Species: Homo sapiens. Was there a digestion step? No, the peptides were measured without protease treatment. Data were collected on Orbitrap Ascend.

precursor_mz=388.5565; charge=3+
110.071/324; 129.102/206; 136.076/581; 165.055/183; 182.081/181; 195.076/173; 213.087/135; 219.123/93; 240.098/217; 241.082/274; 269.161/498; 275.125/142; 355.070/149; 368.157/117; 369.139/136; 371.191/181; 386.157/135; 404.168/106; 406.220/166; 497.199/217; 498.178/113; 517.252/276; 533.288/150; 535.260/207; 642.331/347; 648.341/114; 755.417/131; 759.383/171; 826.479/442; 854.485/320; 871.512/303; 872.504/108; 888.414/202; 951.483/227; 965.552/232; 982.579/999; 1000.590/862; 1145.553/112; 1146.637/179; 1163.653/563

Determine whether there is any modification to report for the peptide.
None to report.

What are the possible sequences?
REAERLVKY
Certainty: 0.98

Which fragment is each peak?
136.076  immonium Y
182.081  y1
642.331  b5
755.417  b6
854.485  b7
965.552  b8-NH3
982.579  b8
1163.653  prec

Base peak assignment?
m/z 982.579 represents b8, namely the first 8 residues (REAERLVK), charge 1+.

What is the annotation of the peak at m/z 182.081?
m/z 182.081 is assigned as y1, that is, the last residue (Y), charge 1+.

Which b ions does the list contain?
b5, b6, b7 and b8.

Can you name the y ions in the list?
y1.